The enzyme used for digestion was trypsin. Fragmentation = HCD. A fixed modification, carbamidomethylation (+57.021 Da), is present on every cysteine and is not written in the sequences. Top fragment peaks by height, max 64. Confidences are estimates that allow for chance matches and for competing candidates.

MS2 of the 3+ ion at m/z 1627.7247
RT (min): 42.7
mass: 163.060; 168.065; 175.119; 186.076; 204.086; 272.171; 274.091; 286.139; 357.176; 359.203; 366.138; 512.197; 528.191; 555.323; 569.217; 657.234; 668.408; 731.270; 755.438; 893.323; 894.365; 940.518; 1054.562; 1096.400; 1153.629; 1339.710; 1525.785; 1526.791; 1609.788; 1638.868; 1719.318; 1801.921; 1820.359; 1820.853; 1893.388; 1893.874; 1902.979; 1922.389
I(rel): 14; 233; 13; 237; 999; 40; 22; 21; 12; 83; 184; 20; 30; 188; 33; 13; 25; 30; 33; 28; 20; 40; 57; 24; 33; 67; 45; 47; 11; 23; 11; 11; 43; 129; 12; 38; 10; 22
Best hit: DAVAFTCEPEAQN[Glycan:HexNAc4Hex3Fuc1]TTYLWWVNGQSLPVSPR, strong, 90%
Theoretical neutral mass: 4880.1533 Da
Backbone bonds with an ion: 17 of 29
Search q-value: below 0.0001
Order not fixed by the main ion series: D1-V3, F5-E8, P9-T14, G22-Q23, P26-V27
Fragment ions:
168.065,HexNAc-2H2O
175.119,y1
186.076,HexNAc-H2O
204.086,HexNAc
272.171,y2
286.139,b3
357.176,b4
359.203,y3
366.138,HexHexNAc
512.197,HexHexNAcFuc
528.191,Hex2HexNAc
555.323,y5
668.408,y6
755.438,y7
894.365,b8
940.518,y9
1054.562,y10
1153.629,y11
1339.710,y12
1525.785,y13
1526.791,y13 iso1
1638.868,y14
1801.921,y15
1820.359,Y1++
1820.853,Y1++ iso1
1893.388,Y1+Fuc++
1893.874,Y1+Fuc++ iso1
1902.979,y16